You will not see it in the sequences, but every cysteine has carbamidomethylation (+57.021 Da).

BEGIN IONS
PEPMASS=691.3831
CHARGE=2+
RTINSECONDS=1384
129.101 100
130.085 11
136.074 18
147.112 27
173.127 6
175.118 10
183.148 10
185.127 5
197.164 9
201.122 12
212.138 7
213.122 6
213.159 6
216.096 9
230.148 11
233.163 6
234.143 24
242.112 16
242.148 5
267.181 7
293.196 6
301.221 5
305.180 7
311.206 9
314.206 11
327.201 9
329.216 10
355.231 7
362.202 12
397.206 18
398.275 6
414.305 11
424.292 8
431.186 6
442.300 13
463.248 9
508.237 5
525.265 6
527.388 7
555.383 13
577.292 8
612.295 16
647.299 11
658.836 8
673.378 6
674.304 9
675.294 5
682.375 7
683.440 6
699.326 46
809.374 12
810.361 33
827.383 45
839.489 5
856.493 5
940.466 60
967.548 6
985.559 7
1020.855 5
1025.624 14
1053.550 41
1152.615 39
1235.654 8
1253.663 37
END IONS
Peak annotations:
- y1 +K, 147.11
- y2 +S, 234.14
- y3 +Y, 397.21
- y4 +Q, 525.27
- y5 +S, 612.30
- y6 +S, 699.33
- y7 +Q, 827.38
- y8 +L, 940.47
- y9 +L, 1053.55
- y10 +V, 1152.62
- y11 +T, 1253.66
- b2 +KT, 230.15
- b3 +V, 329.22
- b4 +L, 442.30
- b5 +L, 555.38
- b6 +Q, 683.44
- b9 +SSQ, 985.56
- b11 +YS, 1235.65
- y1-H2O, 129.10
- y1-NH3, 130.09
- y4-NH3, 508.24
- y7-H2O, 809.37
- y7-NH3, 810.36
- b2-H2O, 212.14
- b2-NH3, 213.12
- b3-H2O, 311.21
- b4-H2O, 424.29
- b8-H2O, 839.49
- b9-H2O, 967.55
- a3, 301.22
- a4, 414.31
- a5, 527.39
- p-H2O++, 682.38
- internal TV-CO, 173.13
- internal TV, 201.12
- internal VL, 213.16
- internal QS, 216.10
- internal LQ, 242.15
- internal TVL, 314.21
- internal LLQ, 355.23
- internal QSSQ, 431.19
- imm. Y, 136.07
Rank 1: KTVLLQSSQYSK
Confidence in the match: firm, 99%
Elemental formula: C61H104N16O20; Error: -7.0 ppm; Bond coverage: 11 of 11; Protein: GldG (gldG, A5FGC7); Protein's organism: Flavobacterium johnsoniae; Precursor neutral mass: 1380.752 Da

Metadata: Sample origin: Flavobacterium johnsoniae UW101. The sample: strain: UW101; material: soluble fraction; extract: SDS-PAGE gel bands, trypsin digest. Protease for the digest: trypsin. Acquisition instrument: Orbitrap Fusion Lumos.